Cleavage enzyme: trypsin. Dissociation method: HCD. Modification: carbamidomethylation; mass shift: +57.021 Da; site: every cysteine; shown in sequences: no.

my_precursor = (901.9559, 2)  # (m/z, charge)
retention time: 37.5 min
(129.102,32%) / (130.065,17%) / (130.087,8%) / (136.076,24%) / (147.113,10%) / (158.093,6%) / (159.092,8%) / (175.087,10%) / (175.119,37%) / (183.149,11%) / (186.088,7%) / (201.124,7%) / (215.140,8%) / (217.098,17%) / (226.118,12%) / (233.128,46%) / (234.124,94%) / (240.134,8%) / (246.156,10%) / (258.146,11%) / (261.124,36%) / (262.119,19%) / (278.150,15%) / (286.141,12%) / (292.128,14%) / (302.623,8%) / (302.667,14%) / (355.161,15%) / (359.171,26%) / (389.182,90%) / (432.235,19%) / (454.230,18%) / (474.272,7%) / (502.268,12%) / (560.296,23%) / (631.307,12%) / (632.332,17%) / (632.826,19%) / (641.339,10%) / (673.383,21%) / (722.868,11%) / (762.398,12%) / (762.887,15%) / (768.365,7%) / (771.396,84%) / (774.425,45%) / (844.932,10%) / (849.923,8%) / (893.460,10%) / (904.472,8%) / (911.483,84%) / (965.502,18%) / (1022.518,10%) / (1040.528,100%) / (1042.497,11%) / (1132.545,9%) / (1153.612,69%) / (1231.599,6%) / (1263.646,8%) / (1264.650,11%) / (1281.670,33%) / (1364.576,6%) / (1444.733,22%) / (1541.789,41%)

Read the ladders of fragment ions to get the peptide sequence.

The precursor m/z of 901.9559 at charge 2+ translates to a neutral mass of 1801.897 Da.

y ladder, starting at 19.018 for water plus a proton, read from the C-terminus:
y1 175.119: +156.101 = R
y2 246.156: +71.037 = A
y3 432.235: +186.079 = W
y4 560.296: +128.061 = Q
y5 673.383: +113.087 = L/I
y6 774.425: +101.042 = T
y7 911.483: +137.058 = H
y8 1040.528: +129.045 = E
y9 1153.612: +113.084 = L/I
y10 1281.670: +128.058 = Q
y11 1444.733: +163.063 = Y
y12 1541.789: +97.056 = P
End of the y ladder to MH+: 261.12 = maybe F + N; order not shown

The b series is read from the N-terminus and starts from a proton (1.007):
b2 262.119: +261.112 = maybe F + N; order not shown
b3 359.171: +97.052 = P

That gives [261.112 Da]PYQLEHTLQWAR; these steps do not settle the rest. L = Leu or Ile.

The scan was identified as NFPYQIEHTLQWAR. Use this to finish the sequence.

NF weighs 261.111, for the gap of 261.112.
Its calculated mass is 1801.890 Da, and the precursor gives 1801.897.

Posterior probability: 99%
Peak labels: 175.12 -> y1; 246.16 -> y2; 432.24 -> y3; 560.30 -> y4; 673.38 -> y5; 774.43 -> y6; 911.48 -> y7; 1040.53 -> y8; 1153.61 -> y9; 1281.67 -> y10; 641.34 -> y10++; 1444.73 -> y11; 722.87 -> y11++; 1541.79 -> y12; 771.40 -> y12++; 844.93 -> y13++; 262.12 -> b2; 359.17 -> b3; 158.09 -> y1-NH3; 1022.52 -> y8-H2O; 1264.65 -> y10-NH3; 632.33 -> y10-H2O++; 632.83 -> y10-NH3++; 762.40 -> y12-H2O++; 762.89 -> y12-NH3++; 234.12 -> a2; 215.14 -> internal TL; 233.13 -> internal PY-CO; 261.12 -> internal PY; 292.13 -> internal YQ; 389.18 -> internal PYQ; 502.27 -> internal PYQI; 631.31 -> internal PYQIE; 768.37 -> internal PYQIEH; 136.08 -> immonium Y; 159.09 -> immonium W